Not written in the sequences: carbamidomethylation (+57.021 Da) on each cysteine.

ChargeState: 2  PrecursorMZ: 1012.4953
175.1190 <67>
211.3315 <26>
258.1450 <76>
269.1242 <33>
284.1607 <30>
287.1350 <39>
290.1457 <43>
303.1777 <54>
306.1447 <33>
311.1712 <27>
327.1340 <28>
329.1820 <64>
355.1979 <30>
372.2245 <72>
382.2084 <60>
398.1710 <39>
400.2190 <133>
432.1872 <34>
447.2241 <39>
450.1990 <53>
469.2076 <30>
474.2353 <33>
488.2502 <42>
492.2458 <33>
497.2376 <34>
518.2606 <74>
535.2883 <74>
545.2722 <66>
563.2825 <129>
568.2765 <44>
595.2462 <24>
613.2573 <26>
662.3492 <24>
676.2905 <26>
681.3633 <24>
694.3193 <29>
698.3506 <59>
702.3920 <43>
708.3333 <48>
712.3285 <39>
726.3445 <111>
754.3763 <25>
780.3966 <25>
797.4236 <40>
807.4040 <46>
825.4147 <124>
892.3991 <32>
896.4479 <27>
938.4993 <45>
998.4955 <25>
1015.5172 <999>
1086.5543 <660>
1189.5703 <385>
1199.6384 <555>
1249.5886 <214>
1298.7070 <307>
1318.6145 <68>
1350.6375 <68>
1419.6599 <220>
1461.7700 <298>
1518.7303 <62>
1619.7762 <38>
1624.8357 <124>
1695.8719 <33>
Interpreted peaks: 175.12 y1+, 290.15 y2+, 892.40 y8+, 1189.57 y11+, 1318.61 y12+, 1419.66 y13+, 1518.73 y14+, 1619.78 y15+, 258.15 b3+, 488.25 b5-H2O+
Match: LGSFTVTEPSIELTSGDDR
Estimated confidence: 99%
Alternatives: none
Chemical formula: C86H138N22O34
Calculated mass: 2022.9746 Da
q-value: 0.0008
Source protein: Photosystem II extrinsic protein U (psbU, Q55332)
Position in protein: 107-125
Taxon: Synechocystis sp.
Observed mass: 2022.976 Da

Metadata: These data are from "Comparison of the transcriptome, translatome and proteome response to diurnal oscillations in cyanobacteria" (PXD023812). Species of origin: Synechocystis sp. PCC 6803 substr. GT-I. Bead-beating lysis in 8 M urea/TEAB, DTT/CAA reduction-alkylation, Lys-C then trypsin digestion, C18 Sep-Pak cleanup; nanoLC on 50 cm C18 column, 90 min gradient, Q Exactive HF data-dependent Top 8 acquisition. The digest was prepared with trypsin. MS instrument: Q Exactive HF | fragmentation: HCD.